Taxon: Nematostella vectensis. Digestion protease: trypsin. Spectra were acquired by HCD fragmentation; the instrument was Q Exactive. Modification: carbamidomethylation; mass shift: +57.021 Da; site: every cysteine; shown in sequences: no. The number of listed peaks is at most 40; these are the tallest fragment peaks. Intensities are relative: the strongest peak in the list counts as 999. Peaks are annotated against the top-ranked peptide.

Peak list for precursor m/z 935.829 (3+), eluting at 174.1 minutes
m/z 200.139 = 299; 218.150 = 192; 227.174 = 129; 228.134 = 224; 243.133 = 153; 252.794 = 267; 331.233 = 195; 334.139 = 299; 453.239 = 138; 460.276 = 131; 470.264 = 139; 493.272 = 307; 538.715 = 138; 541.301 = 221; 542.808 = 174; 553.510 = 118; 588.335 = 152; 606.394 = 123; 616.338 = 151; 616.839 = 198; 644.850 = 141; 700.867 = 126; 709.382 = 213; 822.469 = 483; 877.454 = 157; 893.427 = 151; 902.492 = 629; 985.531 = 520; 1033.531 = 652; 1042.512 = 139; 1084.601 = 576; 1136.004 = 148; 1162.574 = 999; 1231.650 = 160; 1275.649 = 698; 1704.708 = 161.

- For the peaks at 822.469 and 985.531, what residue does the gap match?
  Delta = 163.062; match: tyrosine (Y) (residue mass 163.063).

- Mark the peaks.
  218.150 [y2 +AK] | 331.233 [y3 +L] | 460.276 [y4 +E] | 588.335 [y5 +Q] | 902.492 [y8 +SNI] | 1033.531 [y9 +M] | 1162.574 [y10 +E] | 1275.649 [y11 +I] | 228.134 [b2 +QV] | 470.264 [b4 +LE] | 541.301 [b5 +A] | 709.382 [b7 +PA] | 822.469 [b8 +L] | 985.531 [b9 +Y] | 1084.601 [b10 +V] | 453.239 [b4-NH3] | 200.139 [a2] | 227.174 [internal-LI] | 243.133 [internal-LE] | 334.139 [internal-FGE]

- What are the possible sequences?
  {"QVLEAPALYVFGELIEMSNIQELAK": 0.99}

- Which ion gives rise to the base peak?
  Ion y10 is the peak at m/z 1162.574: the last 10 residues (EMSNIQELAK), charge 1+.

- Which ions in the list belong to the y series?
  y2, y3, y4, y5, y8, y9, y10 and y11.

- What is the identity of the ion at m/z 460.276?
  The ion at m/z 460.276 is y4, corresponding to the last 4 residues (ELAK), charge 1+.